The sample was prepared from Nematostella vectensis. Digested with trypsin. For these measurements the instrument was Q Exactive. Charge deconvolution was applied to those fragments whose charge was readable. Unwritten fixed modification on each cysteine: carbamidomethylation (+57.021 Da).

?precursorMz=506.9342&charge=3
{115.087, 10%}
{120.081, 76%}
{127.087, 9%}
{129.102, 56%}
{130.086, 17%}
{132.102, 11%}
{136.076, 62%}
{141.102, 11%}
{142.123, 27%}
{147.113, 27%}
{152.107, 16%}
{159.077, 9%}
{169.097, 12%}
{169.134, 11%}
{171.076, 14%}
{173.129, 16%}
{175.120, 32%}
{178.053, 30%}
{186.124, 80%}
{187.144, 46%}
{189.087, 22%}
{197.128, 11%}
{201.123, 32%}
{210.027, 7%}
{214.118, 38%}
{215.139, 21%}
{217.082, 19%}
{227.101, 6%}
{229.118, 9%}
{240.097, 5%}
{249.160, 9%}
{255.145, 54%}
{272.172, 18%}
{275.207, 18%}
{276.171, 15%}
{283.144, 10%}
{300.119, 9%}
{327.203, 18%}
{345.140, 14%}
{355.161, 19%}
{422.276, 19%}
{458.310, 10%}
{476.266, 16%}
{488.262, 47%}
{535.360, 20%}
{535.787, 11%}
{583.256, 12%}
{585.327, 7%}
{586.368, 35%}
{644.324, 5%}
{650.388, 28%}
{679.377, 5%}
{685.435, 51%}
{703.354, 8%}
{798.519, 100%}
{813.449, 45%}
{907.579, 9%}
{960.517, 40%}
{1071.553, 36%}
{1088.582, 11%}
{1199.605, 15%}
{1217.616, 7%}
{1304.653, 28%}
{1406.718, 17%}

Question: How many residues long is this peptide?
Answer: 12 residues long.

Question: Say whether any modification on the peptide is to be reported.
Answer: None.

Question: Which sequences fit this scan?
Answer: LTSEQFYDIFKK (confidence 0.99)

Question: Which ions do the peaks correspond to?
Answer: 120.081 (imm F), 129.102 (y1-H2O), 130.086 (y1-NH3), 136.076 (imm Y), 147.113 (y1), 187.144 (a2), 197.128 (b2-H2O), 215.139 (b2), 275.207 (y2), 345.140 (internal-SEQ), 422.276 (y3), 535.360 (y4), 535.787 (y8-H2O++), 650.388 (y5), 703.354 (y11++), 813.449 (y6), 960.517 (y7), 1071.553 (y8-NH3), 1088.582 (y8), 1199.605 (y9-H2O), 1217.616 (y9), 1304.653 (y10)

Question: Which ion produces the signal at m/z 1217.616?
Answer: What appears at m/z 1217.616 is y9, namely the last 9 residues (EQFYDIFKK), charge 1+.

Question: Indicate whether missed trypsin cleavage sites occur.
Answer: 1 (after K11).

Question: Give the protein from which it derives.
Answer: EF-hand domain-containing protein (NEMVEDRAFT_v1g236565, A7RRJ5), residues 22 to 33.

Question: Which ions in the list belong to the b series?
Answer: b2.